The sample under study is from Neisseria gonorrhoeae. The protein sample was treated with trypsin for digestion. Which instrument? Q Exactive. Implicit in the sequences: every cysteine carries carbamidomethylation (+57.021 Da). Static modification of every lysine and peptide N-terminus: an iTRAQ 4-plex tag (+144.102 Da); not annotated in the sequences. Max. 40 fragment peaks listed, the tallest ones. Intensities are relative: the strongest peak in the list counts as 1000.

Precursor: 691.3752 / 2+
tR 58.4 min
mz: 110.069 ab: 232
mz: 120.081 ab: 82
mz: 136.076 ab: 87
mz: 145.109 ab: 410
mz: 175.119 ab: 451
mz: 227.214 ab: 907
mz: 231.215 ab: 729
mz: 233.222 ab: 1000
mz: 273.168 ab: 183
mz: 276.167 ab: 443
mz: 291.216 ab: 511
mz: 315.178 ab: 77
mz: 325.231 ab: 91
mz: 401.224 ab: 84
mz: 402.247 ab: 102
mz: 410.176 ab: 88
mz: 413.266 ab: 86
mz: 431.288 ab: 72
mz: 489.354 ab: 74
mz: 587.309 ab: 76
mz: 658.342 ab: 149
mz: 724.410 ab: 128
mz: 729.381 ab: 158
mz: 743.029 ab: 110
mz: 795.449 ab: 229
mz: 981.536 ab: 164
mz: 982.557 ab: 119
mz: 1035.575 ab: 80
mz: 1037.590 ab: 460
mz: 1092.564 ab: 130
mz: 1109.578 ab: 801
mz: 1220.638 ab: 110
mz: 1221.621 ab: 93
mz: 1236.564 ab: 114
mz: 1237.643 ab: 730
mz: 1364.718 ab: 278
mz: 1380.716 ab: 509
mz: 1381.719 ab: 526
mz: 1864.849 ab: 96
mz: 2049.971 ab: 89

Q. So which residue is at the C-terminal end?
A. Arginine [R].

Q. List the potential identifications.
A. QQWAALLHDR
Match probability: 99%
Competing matches: -

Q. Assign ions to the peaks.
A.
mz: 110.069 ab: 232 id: imm(H)
mz: 120.081 ab: 82 id: ?
mz: 136.076 ab: 87 id: ?
mz: 145.109 ab: 410 id: tag ion
mz: 175.119 ab: 451 id: y1
mz: 227.214 ab: 907 id: ?
mz: 231.215 ab: 729 id: ?
mz: 233.222 ab: 1000 id: ?
mz: 273.168 ab: 183 id: b1
mz: 276.167 ab: 443 id: ?
mz: 291.216 ab: 511 id: ?
mz: 315.178 ab: 77 id: ?
mz: 325.231 ab: 91 id: ?
mz: 401.224 ab: 84 id: b2
mz: 402.247 ab: 102 id: ?
mz: 410.176 ab: 88 id: y3-NH3
mz: 413.266 ab: 86 id: ?
mz: 431.288 ab: 72 id: ?
mz: 489.354 ab: 74 id: ?
mz: 587.309 ab: 76 id: b3
mz: 658.342 ab: 149 id: b4
mz: 724.410 ab: 128 id: y6
mz: 729.381 ab: 158 id: b5
mz: 743.029 ab: 110 id: ?
mz: 795.449 ab: 229 id: y7
mz: 981.536 ab: 164 id: y8
mz: 982.557 ab: 119 id: ?
mz: 1035.575 ab: 80 id: ?
mz: 1037.590 ab: 460 id: ?
mz: 1092.564 ab: 130 id: y9-NH3
mz: 1109.578 ab: 801 id: y9
mz: 1220.638 ab: 110 id: ?
mz: 1221.621 ab: 93 id: ?
mz: 1236.564 ab: 114 id: ?
mz: 1237.643 ab: 730 id: ?
mz: 1364.718 ab: 278 id: ?
mz: 1380.716 ab: 509 id: ?
mz: 1381.719 ab: 526 id: ?
mz: 1864.849 ab: 96 id: ?
mz: 2049.971 ab: 89 id: ?

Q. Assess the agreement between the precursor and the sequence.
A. The calculated m/z comes out at 691.3765, for an error of -1.9 ppm.

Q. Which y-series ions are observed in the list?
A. y1, y6, y7, y8 and y9.

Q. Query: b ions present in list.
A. b1, b2, b3, b4 and b5.

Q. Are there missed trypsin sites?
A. Zero missed sites.